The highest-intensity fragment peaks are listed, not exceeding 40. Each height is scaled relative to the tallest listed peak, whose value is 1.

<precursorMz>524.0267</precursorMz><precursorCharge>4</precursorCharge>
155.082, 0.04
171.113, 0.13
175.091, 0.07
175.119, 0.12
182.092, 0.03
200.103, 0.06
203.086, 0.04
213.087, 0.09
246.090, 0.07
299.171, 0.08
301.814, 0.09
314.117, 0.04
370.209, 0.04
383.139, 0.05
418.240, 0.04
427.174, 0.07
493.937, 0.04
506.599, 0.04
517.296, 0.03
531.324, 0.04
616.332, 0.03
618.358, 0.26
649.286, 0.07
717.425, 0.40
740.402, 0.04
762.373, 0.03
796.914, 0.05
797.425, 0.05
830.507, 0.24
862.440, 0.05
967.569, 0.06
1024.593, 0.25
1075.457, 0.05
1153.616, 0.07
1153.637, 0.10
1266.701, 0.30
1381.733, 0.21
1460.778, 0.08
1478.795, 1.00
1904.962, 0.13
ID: AVQAMNPDLEGHIVSLKDR
Assignment confidence: 0.99
PTMs: none
Molecular formula: C89H149N27O29S
Theoretical neutral mass: 2092.0735 Da
Mass error: +2.0 ppm
Protein's organism: Sordaria macrospora
Order not shown by the fragments: A1-V2, K17-D18
Peak identities:
| m/z | ion |
|---|---|
| 171.11 | b(2) |
| 175.09 | internal AM-CO |
| 175.12 | y(1) |
| 200.10 | internal QA |
| 203.09 | internal AM |
| 213.09 | internal PD |
| 246.09 | internal MN |
| 299.17 | b(3) |
| 370.21 | b(4) |
| 418.24 | y(3) |
| 531.32 | y(4) |
| 618.36 | y(5) |
| 717.43 | y(6) |
| 796.91 | y(14)++ |
| 830.51 | y(7) |
| 862.44 | y(15)++ |
| 967.57 | y(8) |
| 1024.59 | y(9) |
| 1153.64 | y(10) |
| 1266.70 | y(11) |
| 1381.73 | y(12) |
| 1460.78 | y(13)-H2O |
| 1478.80 | y(13) |
| 1904.96 | y(17)-H2O |

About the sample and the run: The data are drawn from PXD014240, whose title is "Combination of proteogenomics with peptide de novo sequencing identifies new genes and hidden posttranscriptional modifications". The biological material was derived from Sordaria macrospora. Sample details: strain: R19027 (wild type); genotype: wild type; genome: PRJNA391581; material: mycelium; time: 7 days; medium: BMM liquid medium; method: trypsin digestion, pH 8. Proteins were subjected to digestion with trypsin.